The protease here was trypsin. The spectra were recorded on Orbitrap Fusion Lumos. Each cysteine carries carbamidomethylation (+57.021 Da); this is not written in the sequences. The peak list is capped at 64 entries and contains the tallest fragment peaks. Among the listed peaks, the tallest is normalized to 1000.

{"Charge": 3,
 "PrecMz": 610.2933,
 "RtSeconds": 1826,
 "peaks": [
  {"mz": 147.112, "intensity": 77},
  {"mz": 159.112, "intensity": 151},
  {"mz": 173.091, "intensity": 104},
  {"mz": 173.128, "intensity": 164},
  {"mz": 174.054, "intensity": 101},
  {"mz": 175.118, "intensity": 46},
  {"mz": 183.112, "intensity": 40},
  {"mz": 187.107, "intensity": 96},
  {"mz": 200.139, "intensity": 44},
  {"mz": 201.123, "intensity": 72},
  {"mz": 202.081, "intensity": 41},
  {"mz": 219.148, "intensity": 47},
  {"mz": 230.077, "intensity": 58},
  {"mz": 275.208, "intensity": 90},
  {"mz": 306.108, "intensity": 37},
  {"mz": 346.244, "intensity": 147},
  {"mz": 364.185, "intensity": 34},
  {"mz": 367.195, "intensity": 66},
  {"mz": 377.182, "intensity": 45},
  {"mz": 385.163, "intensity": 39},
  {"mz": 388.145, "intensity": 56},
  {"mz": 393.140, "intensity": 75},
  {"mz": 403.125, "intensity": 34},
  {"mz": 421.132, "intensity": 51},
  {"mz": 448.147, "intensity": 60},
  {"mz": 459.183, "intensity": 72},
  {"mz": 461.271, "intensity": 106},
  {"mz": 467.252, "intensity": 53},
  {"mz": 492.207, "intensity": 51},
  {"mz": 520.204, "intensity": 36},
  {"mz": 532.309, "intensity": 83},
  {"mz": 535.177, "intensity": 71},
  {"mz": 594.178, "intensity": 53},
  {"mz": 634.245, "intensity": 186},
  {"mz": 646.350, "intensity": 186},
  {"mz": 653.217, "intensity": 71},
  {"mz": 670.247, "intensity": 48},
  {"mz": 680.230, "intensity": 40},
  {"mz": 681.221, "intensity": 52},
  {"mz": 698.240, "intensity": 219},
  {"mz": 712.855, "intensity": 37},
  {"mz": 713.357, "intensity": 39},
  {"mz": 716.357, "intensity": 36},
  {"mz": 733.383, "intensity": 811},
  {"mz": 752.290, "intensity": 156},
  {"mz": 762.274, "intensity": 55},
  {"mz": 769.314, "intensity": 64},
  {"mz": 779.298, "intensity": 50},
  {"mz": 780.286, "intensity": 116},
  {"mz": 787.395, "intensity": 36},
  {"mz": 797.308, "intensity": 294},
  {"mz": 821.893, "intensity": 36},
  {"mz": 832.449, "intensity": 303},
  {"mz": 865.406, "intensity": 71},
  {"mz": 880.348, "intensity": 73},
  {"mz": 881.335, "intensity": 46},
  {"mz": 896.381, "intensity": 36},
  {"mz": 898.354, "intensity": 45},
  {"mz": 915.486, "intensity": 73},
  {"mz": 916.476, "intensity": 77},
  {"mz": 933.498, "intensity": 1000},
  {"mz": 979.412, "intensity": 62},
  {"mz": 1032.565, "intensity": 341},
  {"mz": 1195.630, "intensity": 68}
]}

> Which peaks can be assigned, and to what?
147.112: y1, 159.112: a2, 173.128: int VT-CO, 183.112: int VT-H2O, 187.107: b2, 200.139: int AK, 201.123: int VT, 202.081: int SN, 230.077: int DN, 275.208: y2, 306.108: int SW[Dioxidation], 346.244: y3, 364.185: int YVT, 367.195: y7^2, 377.182: a3, 388.145: int SNAD, 393.140: int DNY, 403.125: int SW[Dioxidation]D-H2O, 421.132: int SW[Dioxidation]D, 448.147: int W[Dioxidation]DN, 461.271: y4, 467.252: y9^2, 492.207: a4, 520.204: b4, 532.309: y5, 535.177: int SW[Dioxidation]DN, 634.245: b5, 646.350: y6, 712.855: y13^2, 713.357: y13^2 isotope, 716.357: y7-NH3, 733.383: y7, 769.314: a6, 779.298: b6-H2O, 780.286: b6-NH3, 797.308: b6, 821.893: y14^2, 832.449: y8, 865.406: y15^2, 896.381: b7, 915.486: y9-H2O, 916.476: y9-NH3, 933.498: y9, 979.412: b8-H2O, 1032.565: y10, 1195.630: y11

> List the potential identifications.
VSW[Dioxidation]DNYVTVSNADAKK [high, 90%]

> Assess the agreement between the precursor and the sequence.
With a calculated m/z of 610.2952, the error comes to -3.2 ppm.

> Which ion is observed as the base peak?
What appears at m/z 933.498 is y9, namely the last 9 residues (TVSNADAKK), charge 1+.